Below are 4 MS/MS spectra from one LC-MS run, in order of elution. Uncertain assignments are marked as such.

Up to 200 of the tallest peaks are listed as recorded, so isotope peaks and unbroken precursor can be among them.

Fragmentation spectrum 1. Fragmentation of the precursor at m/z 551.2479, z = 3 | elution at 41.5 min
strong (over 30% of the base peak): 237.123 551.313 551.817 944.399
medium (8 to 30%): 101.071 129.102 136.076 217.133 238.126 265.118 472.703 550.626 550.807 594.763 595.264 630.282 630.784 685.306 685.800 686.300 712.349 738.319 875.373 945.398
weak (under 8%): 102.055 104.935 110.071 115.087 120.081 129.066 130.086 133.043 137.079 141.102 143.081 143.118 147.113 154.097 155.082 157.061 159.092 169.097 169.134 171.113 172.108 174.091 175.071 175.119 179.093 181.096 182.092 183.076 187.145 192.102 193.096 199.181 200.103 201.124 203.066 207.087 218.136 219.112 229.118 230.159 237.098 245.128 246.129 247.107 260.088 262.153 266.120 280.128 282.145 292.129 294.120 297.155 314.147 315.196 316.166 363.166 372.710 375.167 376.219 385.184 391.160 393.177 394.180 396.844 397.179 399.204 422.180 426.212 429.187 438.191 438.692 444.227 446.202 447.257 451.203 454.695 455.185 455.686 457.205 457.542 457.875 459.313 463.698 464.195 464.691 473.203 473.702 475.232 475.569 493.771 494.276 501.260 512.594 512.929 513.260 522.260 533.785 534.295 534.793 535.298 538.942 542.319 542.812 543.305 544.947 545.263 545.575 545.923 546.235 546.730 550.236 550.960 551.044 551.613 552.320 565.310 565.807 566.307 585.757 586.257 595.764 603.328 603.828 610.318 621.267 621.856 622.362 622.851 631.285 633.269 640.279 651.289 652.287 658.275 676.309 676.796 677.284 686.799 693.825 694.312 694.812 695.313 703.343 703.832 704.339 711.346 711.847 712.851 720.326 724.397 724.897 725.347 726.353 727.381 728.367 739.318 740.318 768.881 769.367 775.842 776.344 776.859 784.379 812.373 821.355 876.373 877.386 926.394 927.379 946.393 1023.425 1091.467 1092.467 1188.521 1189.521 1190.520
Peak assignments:
| m/z | ion |
|---|---|
| 147.113 | y(1) |
| 376.219 | y(3) |
| 447.257 | y(4) |
| 610.318 | y(5) |
| 725.347 | y(6) |
| 812.373 | y(7) |
| 926.394 | b(8) |
| 463.698 | b(8)^2 |
| 129.102 | y(1)-18 |
| 130.086 | y(1)-17 |
| 297.155 | y(5)-17^2 |
| 821.355 | b(7)-18 |
| 454.695 | b(8)-18^2 |
| 455.185 | b(8)-17^2 |
| 102.055 | a(1) |
| 101.071 | imm. Q |
| 136.076 | imm. Y |
| 137.079 | imm. Y iso1 |
| 455.686 | b(8)-17^2 iso1 |
| 726.353 | y(6) iso1 |
Shortlist:
1) ETKMGEYSDYATQK at M+1, probability 0.50

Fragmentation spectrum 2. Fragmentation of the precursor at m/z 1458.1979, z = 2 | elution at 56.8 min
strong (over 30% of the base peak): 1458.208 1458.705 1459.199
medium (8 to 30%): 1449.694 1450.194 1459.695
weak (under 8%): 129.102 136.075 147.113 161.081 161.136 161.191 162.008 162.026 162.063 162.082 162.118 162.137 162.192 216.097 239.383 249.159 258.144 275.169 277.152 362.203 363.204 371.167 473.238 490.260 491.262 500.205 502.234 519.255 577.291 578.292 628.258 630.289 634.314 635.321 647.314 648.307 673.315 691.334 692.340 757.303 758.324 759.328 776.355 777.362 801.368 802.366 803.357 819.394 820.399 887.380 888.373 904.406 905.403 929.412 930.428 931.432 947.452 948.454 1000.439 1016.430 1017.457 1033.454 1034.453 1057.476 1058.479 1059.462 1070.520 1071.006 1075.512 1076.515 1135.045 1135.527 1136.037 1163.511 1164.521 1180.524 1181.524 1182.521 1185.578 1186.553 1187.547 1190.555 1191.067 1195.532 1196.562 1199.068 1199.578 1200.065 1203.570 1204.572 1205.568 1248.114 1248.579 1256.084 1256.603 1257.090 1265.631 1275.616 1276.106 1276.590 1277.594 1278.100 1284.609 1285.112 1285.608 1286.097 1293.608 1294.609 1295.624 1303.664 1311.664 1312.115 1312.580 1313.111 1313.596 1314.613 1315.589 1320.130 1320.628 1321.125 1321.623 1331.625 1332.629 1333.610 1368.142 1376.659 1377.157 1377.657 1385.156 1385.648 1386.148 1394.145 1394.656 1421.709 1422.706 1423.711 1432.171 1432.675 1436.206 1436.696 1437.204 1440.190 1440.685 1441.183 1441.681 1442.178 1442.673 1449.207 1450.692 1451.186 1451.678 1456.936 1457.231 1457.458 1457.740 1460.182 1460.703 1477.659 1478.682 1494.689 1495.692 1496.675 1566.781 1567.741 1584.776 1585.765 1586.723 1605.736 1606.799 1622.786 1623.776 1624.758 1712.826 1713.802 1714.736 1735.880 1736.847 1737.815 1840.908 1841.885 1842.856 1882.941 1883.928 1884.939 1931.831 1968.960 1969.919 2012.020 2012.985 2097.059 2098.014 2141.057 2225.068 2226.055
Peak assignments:
| m/z | ion |
|---|---|
| 147.113 | y(1) |
| 275.169 | y(2) |
| 362.203 | y(3) |
| 490.260 | y(4) |
| 577.291 | y(5) |
| 634.314 | y(6) |
| 691.334 | y(7) |
| 819.394 | y(8) |
| 947.452 | y(9) |
| 1075.512 | y(10) |
| 1203.570 | y(11) |
| 1331.625 | y(12) |
| 1494.689 | y(13) |
| 1622.786 | y(14) |
| 1735.880 | y(15) |
| 1882.941 | y(16) |
| 1070.520 | y(18)^2 |
| 1135.045 | y(19)^2 |
| 1199.068 | y(20)^2 |
| 1256.084 | y(21)^2 |
| 1284.609 | y(22)^2 |
| 1320.130 | y(23)^2 |
| 1376.659 | y(24)^2 |
| 277.152 | b(2) |
| 519.255 | b(5) |
| 647.314 | b(6) |
| 776.355 | b(7) |
| 904.406 | b(8) |
| 1033.454 | b(9) |
| 1180.524 | b(10) |
| 1293.608 | b(11) |
| 1421.709 | b(12) |
| 1584.776 | b(13) |
| 1712.826 | b(14) |
| 1968.960 | b(16) |
| 2225.068 | b(18) |
| 1385.156 | b(24)^2 |
| 129.102 | y(1)-18 |
| 258.144 | y(2)-17 |
| 473.238 | y(4)-17 |
| 802.366 | y(8)-17 |
| 930.428 | y(9)-17 |
| 1058.479 | y(10)-17 |
| 1186.553 | y(11)-17 |
| 1314.613 | y(12)-17 |
| 1477.659 | y(13)-17 |
| 1190.555 | y(20)-17^2 |
| 1368.142 | y(24)-17^2 |
| 502.234 | b(5)-17 |
| 630.289 | b(6)-17 |
| 759.328 | b(7)-17 |
| 887.380 | b(8)-17 |
| 1016.430 | b(9)-17 |
| 1163.511 | b(10)-17 |
| 1276.590 | b(11)-17 |
| 1567.741 | b(13)-17 |
| 1312.115 | b(23)-18^2 |
| 249.159 | a(2) |
| 491.262 | a(5) |
| 1449.207 | prec-18^2 |
| 1449.694 | prec-17^2 |
| 216.097 | internal SQ |
| 371.167 | internal AGNQ |
| 136.075 | imm. Y |
| 363.204 | y(3) iso1 |
| 578.292 | y(5) iso1 |
| 635.321 | y(6) iso1 |
| 692.340 | y(7) iso1 |
| 777.362 | b(7) iso1 |
| 820.399 | y(8) iso1 |
| 905.403 | b(8) iso1 |
| 931.432 | y(9)-17 iso1 |
| 948.454 | y(9) iso1 |
| 1034.453 | b(9) iso1 |
| 1076.515 | y(10) iso1 |
| 1164.521 | b(10)-17 iso1 |
| 1181.524 | b(10) iso1 |
| 1182.521 | b(10) iso2 |
| 1187.547 | y(11)-17 iso1 |
| 1191.067 | y(20)-17^2 iso1 |
| 1199.578 | y(20)^2 iso1 |
| 1204.572 | y(11) iso1 |
| 1205.568 | y(11) iso2 |
| 1277.594 | b(11)-17 iso1 |
| 1285.112 | y(22)^2 iso1 |
| 1285.608 | y(22)^2 iso2 |
| 1294.609 | b(11) iso1 |
| 1295.624 | b(11) iso2 |
| 1320.628 | y(23)^2 iso1 |
| 1321.125 | y(23)^2 iso2 |
| 1321.623 | y(23)^2 iso3 |
| 1332.629 | y(12) iso1 |
| 1377.157 | y(24)^2 iso1 |
| 1377.657 | y(24)^2 iso2 |
| 1385.648 | b(24)^2 iso1 |
| 1386.148 | b(24)^2 iso2 |
| 1422.706 | b(12) iso1 |
| 1423.711 | b(12) iso2 |
| 1450.194 | prec-17^2 iso1 |
| 1450.692 | prec-17^2 iso2 |
| 1451.186 | prec-17^2 iso3 |
| 1495.692 | y(13) iso1 |
| 1623.776 | y(14) iso1 |
| 1883.928 | y(16) iso1 |
| 1884.939 | y(16) iso2 |
| 2226.055 | b(18) iso1 |
Shortlist:
1) YLAGNQEQEFLKYQQQQQGGSQSQK, probability 0.99
Modifications: none; Calculated mass: 2914.3846 Da; Peptide ends: one end was not made by the enzyme

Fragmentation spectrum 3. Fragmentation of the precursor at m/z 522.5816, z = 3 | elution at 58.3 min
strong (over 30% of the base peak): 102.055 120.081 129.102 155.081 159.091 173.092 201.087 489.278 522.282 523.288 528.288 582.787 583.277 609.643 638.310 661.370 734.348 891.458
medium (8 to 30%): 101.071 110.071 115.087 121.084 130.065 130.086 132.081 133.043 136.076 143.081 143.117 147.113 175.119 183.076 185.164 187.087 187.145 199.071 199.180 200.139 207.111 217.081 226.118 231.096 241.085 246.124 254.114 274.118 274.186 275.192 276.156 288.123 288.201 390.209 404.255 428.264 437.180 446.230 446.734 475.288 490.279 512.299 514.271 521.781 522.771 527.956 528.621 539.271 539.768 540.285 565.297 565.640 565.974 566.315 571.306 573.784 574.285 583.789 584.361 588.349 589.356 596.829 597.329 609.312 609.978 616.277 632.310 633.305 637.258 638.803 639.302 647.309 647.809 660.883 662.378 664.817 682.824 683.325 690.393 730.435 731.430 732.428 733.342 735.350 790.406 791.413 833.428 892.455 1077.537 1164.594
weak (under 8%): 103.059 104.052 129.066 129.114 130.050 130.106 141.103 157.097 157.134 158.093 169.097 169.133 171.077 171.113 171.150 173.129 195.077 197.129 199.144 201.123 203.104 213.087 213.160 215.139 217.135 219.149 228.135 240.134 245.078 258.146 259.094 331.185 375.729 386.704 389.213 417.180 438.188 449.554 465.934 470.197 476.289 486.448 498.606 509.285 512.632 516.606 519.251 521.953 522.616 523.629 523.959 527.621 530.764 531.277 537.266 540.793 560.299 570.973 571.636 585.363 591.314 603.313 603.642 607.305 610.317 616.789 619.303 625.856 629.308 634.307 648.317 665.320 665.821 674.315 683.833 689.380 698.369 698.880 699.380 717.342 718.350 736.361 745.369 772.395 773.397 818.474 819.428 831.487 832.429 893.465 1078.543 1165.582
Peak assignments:
| m/z | ion |
|---|---|
| 147.113 | y(1) |
| 276.156 | y(2) |
| 404.255 | y(3) |
| 475.288 | y(4) |
| 661.370 | y(5) |
| 331.185 | y(5)^2 |
| 790.406 | y(6) |
| 891.458 | y(7) |
| 446.230 | y(7)^2 |
| 1077.537 | y(8) |
| 539.271 | y(8)^2 |
| 582.787 | y(9)^2 |
| 647.309 | y(10)^2 |
| 682.824 | y(11)^2 |
| 718.350 | y(12)^2 |
| 201.087 | b(2) |
| 129.102 | y(1)-18 |
| 130.086 | y(1)-17 |
| 258.146 | y(2)-18 |
| 130.065 | y(2)-17^2 |
| 772.395 | y(6)-18 |
| 386.704 | y(6)-18^2 |
| 530.764 | y(8)-17^2 |
| 573.784 | y(9)-18^2 |
| 638.310 | y(10)-18^2 |
| 638.803 | y(10)-17^2 |
| 674.315 | y(11)-17^2 |
| 183.076 | b(2)-18 |
| 254.114 | b(3)-18 |
| 102.055 | a(1) |
| 173.092 | a(2) |
| 159.091 | imm. W |
| 103.059 | a(1) iso1 |
| 446.734 | y(7)^2 iso1 |
| 476.289 | y(4) iso1 |
| 539.768 | y(8)^2 iso1 |
| 574.285 | y(9)-18^2 iso1 |
| 639.302 | y(10)-17^2 iso1 |
| 647.809 | y(10)^2 iso1 |
| 662.378 | y(5) iso1 |
| 683.325 | y(11)^2 iso1 |
| 683.833 | y(11)^2 iso2 |
| 773.397 | y(6)-18 iso1 |
| 791.413 | y(6) iso1 |
| 892.455 | y(7) iso1 |
| 893.465 | y(7) iso2 |
| 1078.543 | y(8) iso1 |
Shortlist:
1) EAAESWTEWAKEK at M+1, probability 0.99
Modifications: none; Calculated mass: 1563.7205 Da

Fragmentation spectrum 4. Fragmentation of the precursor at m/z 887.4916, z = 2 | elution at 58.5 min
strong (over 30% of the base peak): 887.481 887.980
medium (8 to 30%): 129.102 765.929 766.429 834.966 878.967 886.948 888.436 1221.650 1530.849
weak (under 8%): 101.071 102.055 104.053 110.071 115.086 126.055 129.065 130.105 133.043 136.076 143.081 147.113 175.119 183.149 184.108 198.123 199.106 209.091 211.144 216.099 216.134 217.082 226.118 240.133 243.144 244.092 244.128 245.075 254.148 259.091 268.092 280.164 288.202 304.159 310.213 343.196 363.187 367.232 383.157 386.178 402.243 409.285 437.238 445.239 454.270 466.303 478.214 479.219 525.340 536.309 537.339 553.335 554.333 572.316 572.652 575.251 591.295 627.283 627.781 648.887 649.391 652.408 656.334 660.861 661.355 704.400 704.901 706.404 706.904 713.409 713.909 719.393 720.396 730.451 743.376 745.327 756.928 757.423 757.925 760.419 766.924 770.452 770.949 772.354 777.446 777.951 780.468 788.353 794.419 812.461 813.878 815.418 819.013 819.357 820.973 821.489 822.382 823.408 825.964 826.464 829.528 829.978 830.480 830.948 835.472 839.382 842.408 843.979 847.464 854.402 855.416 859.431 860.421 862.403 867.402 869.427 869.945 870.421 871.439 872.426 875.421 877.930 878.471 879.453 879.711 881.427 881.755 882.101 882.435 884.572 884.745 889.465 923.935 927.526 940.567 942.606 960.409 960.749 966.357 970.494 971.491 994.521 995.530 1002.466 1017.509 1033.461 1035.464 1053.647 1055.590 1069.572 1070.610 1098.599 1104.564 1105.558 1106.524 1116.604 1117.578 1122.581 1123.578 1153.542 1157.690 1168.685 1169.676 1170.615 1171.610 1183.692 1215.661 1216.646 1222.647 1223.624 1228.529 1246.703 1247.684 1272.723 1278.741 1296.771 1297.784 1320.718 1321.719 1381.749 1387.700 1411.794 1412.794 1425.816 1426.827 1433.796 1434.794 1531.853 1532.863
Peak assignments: none made
Shortlist: unassigned

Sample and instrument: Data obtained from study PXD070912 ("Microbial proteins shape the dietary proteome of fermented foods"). Digestion: trypsin. Instrument and fragmentation method: Orbitrap Exploris 480, HCD.